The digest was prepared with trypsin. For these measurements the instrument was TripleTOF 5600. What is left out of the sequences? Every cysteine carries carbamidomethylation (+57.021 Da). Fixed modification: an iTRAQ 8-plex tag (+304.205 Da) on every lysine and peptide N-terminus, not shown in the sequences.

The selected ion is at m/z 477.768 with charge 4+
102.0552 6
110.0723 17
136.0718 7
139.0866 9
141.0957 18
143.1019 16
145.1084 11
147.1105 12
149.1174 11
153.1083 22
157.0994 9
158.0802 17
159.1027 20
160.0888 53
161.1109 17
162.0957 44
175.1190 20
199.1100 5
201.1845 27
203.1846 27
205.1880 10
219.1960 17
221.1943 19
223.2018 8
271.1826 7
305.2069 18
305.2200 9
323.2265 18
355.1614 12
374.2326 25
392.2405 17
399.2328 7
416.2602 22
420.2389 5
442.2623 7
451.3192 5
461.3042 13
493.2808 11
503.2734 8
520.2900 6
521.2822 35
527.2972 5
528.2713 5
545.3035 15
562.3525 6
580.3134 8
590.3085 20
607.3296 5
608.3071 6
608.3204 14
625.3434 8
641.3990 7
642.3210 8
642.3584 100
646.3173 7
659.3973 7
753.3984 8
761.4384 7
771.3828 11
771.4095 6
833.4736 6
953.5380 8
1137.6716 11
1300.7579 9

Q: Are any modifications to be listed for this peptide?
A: No, there is none to report.

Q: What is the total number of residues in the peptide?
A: It contains 11 residues.

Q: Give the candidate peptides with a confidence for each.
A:
#1 SESPKEPEQLR, probability 0.99

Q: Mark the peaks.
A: 102.0552 is Imm-E, 175.1190 is y1, 355.1614 is internal PEQ, 392.2405 is b1, 399.2328 is y3-NH3, 416.2602 is y3, 503.2734 is b2-H2O, 521.2822 is b2, 527.2972 is y4-H2O, 528.2713 is y4-NH3, 545.3035 is y4, 580.3134 is a3, 590.3085 is b3-H2O, 608.3204 is b3, 625.3434 is b6-NH3(2+), 642.3584 is y5, 753.3984 is y6-H2O, 771.4095 is y6, 1137.6716 is b5, 1300.7579 is y8

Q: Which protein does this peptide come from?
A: RRM domain-containing protein (HNRNPA1, A0ABI7ZTH1), residues 4 to 14.

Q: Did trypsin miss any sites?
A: 1 found, after K5.

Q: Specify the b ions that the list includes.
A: b1, b2, b3 and b5.

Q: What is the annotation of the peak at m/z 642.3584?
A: mz=642.3584; ion=y5; description=the last 5 residues (PEQLR), charge 1+